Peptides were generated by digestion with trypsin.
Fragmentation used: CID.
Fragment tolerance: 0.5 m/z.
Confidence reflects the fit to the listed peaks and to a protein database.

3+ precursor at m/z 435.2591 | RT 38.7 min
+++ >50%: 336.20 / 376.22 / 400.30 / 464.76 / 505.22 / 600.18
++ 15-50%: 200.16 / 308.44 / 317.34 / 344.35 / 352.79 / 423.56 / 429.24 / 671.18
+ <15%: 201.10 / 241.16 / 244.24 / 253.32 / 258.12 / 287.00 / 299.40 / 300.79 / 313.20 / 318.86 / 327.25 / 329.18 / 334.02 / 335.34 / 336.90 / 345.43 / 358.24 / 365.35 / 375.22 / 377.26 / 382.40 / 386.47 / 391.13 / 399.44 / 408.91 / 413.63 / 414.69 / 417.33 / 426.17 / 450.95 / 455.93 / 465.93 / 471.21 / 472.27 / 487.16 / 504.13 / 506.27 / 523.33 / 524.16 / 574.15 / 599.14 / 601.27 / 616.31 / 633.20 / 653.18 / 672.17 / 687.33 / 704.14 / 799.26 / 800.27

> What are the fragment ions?
| m/z | ion |
|---|---|
| 464.76 | b6++ |
| 505.22 | y2 |
| 376.22 | y1 |
| 400.30 | b5++ |
| 600.18 | b3 |
| 336.20 | b4++ |
| 317.34 | y3++ |
| 352.79 | y4++ |
| 671.18 | b4 |
| 429.24 | prec-H2O+++ |
| 300.79 | b3++ |
| 601.27 | b3 iso1 |
| 391.13 | b5-H2O++ |
| 506.27 | y2 iso1 |
| 471.21 | b2 |
| 799.26 | b5 |
| 377.26 | y1 iso1 |
| 616.31 | y3-NH3 |
| 417.33 | y5++ |
| 633.20 | y3 |
| 672.17 | b4 iso1 |
| 487.16 | y2-H2O |
| 800.27 | b5 iso1 |
| 472.27 | b2 iso1 |

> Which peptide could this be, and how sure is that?
(tmt)-QIEAQEK(tmt), probability 85%; else other, probability 15%